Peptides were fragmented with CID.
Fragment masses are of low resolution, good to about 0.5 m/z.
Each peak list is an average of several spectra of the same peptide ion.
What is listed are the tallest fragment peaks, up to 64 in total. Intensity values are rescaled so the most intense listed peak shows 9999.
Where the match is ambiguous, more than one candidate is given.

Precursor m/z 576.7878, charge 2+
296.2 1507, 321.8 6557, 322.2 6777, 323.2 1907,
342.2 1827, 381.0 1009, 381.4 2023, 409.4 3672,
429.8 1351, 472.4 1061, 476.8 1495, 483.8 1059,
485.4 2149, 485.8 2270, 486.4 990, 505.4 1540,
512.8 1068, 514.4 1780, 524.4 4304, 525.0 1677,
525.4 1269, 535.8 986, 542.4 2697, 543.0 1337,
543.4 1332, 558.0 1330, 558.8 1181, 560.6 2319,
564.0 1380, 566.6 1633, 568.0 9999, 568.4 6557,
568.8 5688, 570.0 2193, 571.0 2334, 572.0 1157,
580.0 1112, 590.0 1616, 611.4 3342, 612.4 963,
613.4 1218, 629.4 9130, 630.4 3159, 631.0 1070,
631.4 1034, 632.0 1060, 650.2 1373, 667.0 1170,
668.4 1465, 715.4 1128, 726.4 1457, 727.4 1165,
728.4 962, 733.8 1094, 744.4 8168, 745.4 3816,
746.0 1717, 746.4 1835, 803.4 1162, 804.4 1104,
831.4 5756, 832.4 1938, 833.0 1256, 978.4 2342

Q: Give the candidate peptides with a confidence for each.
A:
#1 Q[-17.0265]ALLDSGYFR | very high

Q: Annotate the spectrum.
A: 568.0 [p-H2O^2+], 629.4 [y5], 744.4 [y6], 322.2 [y2], 831.4 [b8], 524.4 [b5], 745.4 [y6 iso1], 409.4 [b4], 611.4 [b6], 630.4 [y5 iso1], 542.4 [y4], 978.4 [b9], 485.4 [y3], 381.4 [a4], 832.4 [b8 iso1], 296.2 [b3], 668.4 [b7], 612.4 [b6 iso1]

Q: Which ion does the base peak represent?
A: m/z 568.0 is due to p-H2O^2+, that is, the whole peptide after loss of water.

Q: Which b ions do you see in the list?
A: b3, b4, b5, b6, b7, b8 and b9.